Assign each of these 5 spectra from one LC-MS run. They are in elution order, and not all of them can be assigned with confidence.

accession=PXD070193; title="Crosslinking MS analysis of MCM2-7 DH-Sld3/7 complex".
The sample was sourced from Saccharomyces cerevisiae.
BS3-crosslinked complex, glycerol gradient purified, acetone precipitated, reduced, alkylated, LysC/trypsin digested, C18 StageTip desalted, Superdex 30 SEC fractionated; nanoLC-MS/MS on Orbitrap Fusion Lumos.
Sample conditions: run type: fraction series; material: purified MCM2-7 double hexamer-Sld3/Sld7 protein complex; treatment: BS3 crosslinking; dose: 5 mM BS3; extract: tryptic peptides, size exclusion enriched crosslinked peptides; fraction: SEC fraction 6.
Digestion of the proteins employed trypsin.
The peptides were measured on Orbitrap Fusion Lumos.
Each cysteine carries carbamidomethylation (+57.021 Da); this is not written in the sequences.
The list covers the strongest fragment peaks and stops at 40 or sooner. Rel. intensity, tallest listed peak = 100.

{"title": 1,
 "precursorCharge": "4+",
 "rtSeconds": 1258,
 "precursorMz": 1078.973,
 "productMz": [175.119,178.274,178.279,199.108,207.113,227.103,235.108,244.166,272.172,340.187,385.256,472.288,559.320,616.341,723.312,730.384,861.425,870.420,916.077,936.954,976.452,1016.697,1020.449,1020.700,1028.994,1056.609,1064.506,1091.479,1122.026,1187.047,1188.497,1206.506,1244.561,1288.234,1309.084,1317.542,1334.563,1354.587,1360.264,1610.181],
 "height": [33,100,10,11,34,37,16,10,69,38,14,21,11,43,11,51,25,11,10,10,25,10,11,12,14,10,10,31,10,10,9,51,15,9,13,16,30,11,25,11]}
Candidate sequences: {"YAPELLNTSDSLKRSEGDEGQADEDEQQDDDMNGSSLPR at M+1": "80%", "YAPELLN[Deamidated]TSDSLKRSEGDEGQADEDEQQDDDMNGSSLPR": "5%"}
Deamidation and a 13C precursor both add about 1 Da.
Matched peaks for the leading candidate:
272.17,y2
730.38,y7
1206.51,y11
616.34,y6
340.19,int. PEL
227.10,int. PE
207.11,a2
175.12,y1
1091.48,y10
1334.56,y12
976.45,y9
861.43,y8
472.29,y4
1317.54,y12-17
235.11,b2
385.26,y3
199.11,int. PE-28
559.32,y5
1188.50,y11-18

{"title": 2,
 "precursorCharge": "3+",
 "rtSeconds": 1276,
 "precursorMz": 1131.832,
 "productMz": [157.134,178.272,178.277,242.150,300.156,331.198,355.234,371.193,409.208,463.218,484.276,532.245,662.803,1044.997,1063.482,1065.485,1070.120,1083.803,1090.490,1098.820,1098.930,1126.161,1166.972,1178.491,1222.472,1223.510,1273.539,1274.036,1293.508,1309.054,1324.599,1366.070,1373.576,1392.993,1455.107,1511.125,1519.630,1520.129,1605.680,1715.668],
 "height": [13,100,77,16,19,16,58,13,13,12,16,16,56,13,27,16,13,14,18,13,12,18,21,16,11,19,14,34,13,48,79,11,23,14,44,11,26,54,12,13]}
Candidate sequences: {"LAK[Acetyl]EYEATLEECCAKDDPHACYSTVFDK at M+1": "85%"}
Matched peaks:
1324.60,y11
355.23,b3
662.80,y11^2+
1520.13,y25^2+ M+1
1309.05,y22^2+
1455.11,y24^2+
1274.04,y21^2+ M+1
1519.63,y25^2+
1373.58,y23^2+
300.16,int. K[Acetyl]E
1090.49,y9
242.15,int. AK[Acetyl]
484.28,b4
1273.54,y21^2+
157.13,a2
371.19,int. AK[Acetyl]E
409.21,y3
1070.12,y26^3+
463.22,int. K[Acetyl]EY
1511.13,y25-17^2+

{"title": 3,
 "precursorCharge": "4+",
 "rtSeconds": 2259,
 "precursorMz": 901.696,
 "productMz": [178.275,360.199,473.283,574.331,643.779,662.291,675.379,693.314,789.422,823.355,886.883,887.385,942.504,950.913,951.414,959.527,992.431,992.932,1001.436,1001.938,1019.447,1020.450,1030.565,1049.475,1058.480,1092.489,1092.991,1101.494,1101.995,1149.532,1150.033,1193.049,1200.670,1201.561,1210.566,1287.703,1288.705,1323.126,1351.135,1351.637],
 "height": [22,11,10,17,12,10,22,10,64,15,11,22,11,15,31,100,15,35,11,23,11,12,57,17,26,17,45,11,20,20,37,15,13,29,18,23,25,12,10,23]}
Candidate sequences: {"MDESDRTAIHEVMEQQTISISK[Acetyl]AGINTTLNAR at M+2": "90%"}
Matched peaks:
959.53,y9
789.42,y7
1030.57,y10
1092.99,b19-17^2+
1150.03,b20-17^2+ M+1
992.93,b17-17^2+
951.41,b16^2+ M+1
1201.56,b21^2+
1288.71,y12 M+1
1001.94,b17^2+ M+1
1287.70,y12
887.39,b15^2+ M+1
675.38,y6
1102.00,b19^2+ M+1
1149.53,b20-17^2+
1092.49,b19-18^2+
1049.48,b18-17^2+
574.33,y5
1193.05,b21-17^2+
992.43,b17-18^2+
950.91,b16^2+
1200.67,y11
1020.45,b9 M+1
942.50,y9-17
1019.45,b9
1001.44,b17^2+
886.88,b15^2+
1101.49,b19^2+
360.20,y3
473.28,y4

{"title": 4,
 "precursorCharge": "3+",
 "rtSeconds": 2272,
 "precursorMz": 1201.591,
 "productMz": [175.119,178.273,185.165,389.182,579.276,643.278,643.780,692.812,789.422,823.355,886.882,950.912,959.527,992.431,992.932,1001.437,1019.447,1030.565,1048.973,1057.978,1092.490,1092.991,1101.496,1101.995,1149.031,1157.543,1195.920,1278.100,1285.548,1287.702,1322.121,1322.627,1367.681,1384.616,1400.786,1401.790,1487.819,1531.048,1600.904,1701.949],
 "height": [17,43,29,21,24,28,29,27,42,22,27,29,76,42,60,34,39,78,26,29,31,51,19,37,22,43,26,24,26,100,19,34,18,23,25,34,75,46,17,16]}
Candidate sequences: {"MDESDRTAIHEVMEQQTISISK[Acetyl]AGINTTLNAR at M+1": "90%"}
Matched peaks:
1287.70,y12
1030.57,y10
959.53,y9
1487.82,y14
992.93,b17-17^2+
1092.99,b19-17^2+
789.42,y7
992.43,b17-18^2+
1019.45,b9
1102.00,b19^2+ M+1
1001.44,b17^2+
1322.63,b23^2+ M+1
1401.79,y13 M+1
1092.49,b19-18^2+
950.91,b16^2+
643.78,b11^2+ M+1
1057.98,b18^2+
643.28,b11^2+
692.81,b12^2+
886.88,b15^2+
1285.55,b11
1048.97,b18-18^2+
1400.79,y13
1278.10,b22-17^2+
1384.62,b12
1149.03,b20-18^2+
1101.50,b19^2+
1322.12,b23^2+
1600.90,y15
175.12,y1
1701.95,y16

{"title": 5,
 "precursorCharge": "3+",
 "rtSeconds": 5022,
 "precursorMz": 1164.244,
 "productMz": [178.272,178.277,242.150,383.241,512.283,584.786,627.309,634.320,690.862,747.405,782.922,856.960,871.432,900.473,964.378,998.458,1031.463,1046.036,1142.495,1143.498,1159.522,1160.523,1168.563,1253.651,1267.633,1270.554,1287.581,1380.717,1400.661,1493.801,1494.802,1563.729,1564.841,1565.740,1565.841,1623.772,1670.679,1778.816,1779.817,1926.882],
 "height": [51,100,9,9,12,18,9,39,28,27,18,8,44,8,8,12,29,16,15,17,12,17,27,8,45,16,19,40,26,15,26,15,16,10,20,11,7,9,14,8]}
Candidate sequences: {"DLGEEHFK[Acetyl]GLVLIAFSQYLQQCPFDEHVK at M+1": "55%", "[Acetyl]-DLGEEHFKGLVLIAFSQYLQQCPFDEHVK at M+1": "40%"}
The doubt is over which residue is modified.
Matched peaks for the leading candidate:
1267.63,b11
871.43,y7
1380.72,b12
634.32,b11^2+
1031.46,y8
690.86,b12^2+
1168.56,b10
747.41,b13^2+
1494.80,b13 M+1
1400.66,y11
1565.84,b14 M+1
1287.58,y10
584.79,b10^2+
782.92,b14^2+
1160.52,y9 M+1
1143.50,y9-17 M+1
1564.84,b14
1270.55,y10-17
1493.80,b13
1563.73,y12
1142.50,y9-17
1779.82,y14 M+1
512.28,y4
998.46,b8
1159.52,y9
383.24,y3
1778.82,y14
242.15,int. LQ
627.31,y5